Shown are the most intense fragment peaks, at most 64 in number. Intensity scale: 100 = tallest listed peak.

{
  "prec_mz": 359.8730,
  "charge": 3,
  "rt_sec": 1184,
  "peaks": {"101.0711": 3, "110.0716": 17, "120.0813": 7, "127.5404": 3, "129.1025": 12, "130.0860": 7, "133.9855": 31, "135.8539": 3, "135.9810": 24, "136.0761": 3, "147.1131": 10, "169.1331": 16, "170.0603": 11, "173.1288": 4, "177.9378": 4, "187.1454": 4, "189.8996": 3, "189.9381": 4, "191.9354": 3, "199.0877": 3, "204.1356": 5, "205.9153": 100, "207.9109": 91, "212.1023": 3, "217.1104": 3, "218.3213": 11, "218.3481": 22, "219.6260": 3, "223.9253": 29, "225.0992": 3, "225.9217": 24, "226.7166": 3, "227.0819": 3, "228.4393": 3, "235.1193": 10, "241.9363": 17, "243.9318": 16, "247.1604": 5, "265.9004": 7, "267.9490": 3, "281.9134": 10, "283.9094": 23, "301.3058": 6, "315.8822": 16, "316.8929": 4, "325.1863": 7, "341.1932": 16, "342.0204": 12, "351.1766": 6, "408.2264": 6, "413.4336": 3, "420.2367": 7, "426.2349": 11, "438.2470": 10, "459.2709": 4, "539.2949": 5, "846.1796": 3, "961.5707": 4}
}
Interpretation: PVQTITPHGK, high
Precursor mass error: -0.6 ppm
Explained intensity: 20%
Cleavages seen: 7 of 9
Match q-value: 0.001
Measured neutral mass: 1076.597 Da
Order not fixed by the main ion series: P1-Q3
Fragment matches:
| m/z | ion |
|---|---|
| 147.1131 | y1+ |
| 204.1356 | y2+ |
| 341.1932 | y3+ |
| 438.2470 | y4+ |
| 219.6260 | y4++ |
| 539.2949 | y5+ |
| 325.1863 | b3+ |
| 426.2349 | b4+ |
| 129.1025 | y1-H2O+ |
| 130.0860 | y1-NH3+ |
| 420.2367 | y4-H2O+ |
| 408.2264 | b4-H2O+ |
| 169.1331 | a2+ |
| 101.0711 | imm. Q |
| 110.0716 | imm. H |

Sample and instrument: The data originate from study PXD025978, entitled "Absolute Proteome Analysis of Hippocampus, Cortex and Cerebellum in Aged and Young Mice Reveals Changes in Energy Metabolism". The sample comes from Mus musculus. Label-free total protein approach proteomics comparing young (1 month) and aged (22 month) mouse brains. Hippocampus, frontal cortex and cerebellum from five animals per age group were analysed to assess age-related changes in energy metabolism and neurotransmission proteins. enzyme=trypsin. The peptide ions were fragmented by HCD; the mass spectrometer was Q Exactive HF.